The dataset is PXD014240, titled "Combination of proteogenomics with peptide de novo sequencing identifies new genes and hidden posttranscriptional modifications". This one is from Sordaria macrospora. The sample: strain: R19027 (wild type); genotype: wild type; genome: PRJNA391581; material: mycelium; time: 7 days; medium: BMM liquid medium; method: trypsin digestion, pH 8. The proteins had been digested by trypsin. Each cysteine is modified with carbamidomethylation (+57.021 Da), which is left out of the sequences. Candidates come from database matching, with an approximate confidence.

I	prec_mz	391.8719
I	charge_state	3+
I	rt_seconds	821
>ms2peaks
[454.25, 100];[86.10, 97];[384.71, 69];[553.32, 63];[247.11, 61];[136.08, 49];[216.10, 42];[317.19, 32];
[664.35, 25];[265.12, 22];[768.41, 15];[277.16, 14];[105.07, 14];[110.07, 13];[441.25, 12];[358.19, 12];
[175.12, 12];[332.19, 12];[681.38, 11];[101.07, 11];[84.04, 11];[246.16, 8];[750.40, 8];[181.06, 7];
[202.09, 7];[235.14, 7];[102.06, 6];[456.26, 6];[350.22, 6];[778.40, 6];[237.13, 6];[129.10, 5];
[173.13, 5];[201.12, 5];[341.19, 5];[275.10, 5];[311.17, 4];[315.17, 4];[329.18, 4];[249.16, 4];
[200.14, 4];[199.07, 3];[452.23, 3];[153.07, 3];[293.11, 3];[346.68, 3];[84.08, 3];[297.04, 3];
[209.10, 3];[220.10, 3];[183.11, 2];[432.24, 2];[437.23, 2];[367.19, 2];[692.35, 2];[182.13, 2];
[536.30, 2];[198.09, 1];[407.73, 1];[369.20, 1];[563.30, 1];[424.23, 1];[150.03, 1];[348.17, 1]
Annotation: 175.12 = y1 +R | 246.16 = y2 +A | 317.19 = y3 +A | 454.25 = y4 +H | 553.32 = y5 +V | 277.16 = y5^2 | 681.38 = y6 +Q | 341.19 = y6^2 | 768.41 = y7 +S | 384.71 = y7^2 | 441.25 = y8^2 +L | 293.11 = b2 +EY | 437.23 = y4-17 | 536.30 = y5-17 | 664.35 = y6-17 | 750.40 = y7-18 | 432.24 = y8-18^2 | 275.10 = b2-18 | 102.06 = a1 | 265.12 = a2 | 173.13 = LS-28 internal | 183.11 = LS-18 internal | 198.09 = SQ-18 internal | 201.12 = LS internal | 209.10 = HA internal | 216.10 = SQ internal | 237.13 = VH internal | 311.17 = LSQ-18 internal | 315.17 = SQV internal | 329.18 = LSQ internal | 452.23 = SQVH internal | 84.04 = E-18 immonium | 86.10 = L/I immonium | 101.07 = Q immonium | 110.07 = H immonium | 136.08 = Y immonium
Likeliest peptide: EYLSQVHAAR (prob. 0.99)
Formula: C51H80N16O16
Calculated monoisotopic mass: 1172.5938 Da
Mass error: +0.0 ppm
Explained intensity: 79%
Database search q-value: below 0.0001
From protein: D-lactate dehydrogenase (SMACR_01464, A0A8S8ZUD3)
Protein positions: 14-23
Species: Sordaria macrospora